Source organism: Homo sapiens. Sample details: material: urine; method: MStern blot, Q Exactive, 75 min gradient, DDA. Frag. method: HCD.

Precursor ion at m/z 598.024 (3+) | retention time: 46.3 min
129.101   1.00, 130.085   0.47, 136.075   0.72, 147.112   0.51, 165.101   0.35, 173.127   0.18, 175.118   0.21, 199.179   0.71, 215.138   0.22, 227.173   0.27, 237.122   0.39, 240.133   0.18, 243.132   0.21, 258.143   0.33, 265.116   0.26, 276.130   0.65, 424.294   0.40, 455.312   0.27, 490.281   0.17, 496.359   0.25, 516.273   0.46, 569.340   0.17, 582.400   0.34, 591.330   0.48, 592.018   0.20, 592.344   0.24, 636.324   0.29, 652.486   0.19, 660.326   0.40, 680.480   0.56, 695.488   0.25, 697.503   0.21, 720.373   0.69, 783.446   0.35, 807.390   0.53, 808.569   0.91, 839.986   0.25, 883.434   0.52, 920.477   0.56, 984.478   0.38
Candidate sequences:
1. LLLRLAKTYETTLEK (99%)
Mods: none
Chemical formula: C82H142N20O24
Monoisotopic mass: 1791.0506 Da
Backbone bonds with an ion: 10 of 14
From protein: Albumin (ALB, P02768)
Location: 369-383
Protein's organism: Homo sapiens
Observed mass: 1791.050 Da
Ion assignments: 129.101 = y1-H2O, 130.085 = y1-NH3, 136.075 = immonium Y, 147.112 = y1, 199.179 = a2, 215.138 = internal TL, 227.173 = b2, 237.122 = internal TY-CO, 243.132 = internal LE, 258.143 = y2-H2O, 265.116 = internal TY, 455.312 = b8 2+, 490.281 = y4, 496.359 = b4, 591.330 = y5, 592.018 = p-H2O 3+, 592.344 = p-NH3 3+, 652.486 = a6, 680.480 = b6, 720.373 = y6, 783.446 = y13 2+, 808.569 = b7, 839.986 = y14 2+, 883.434 = y7, 984.478 = y8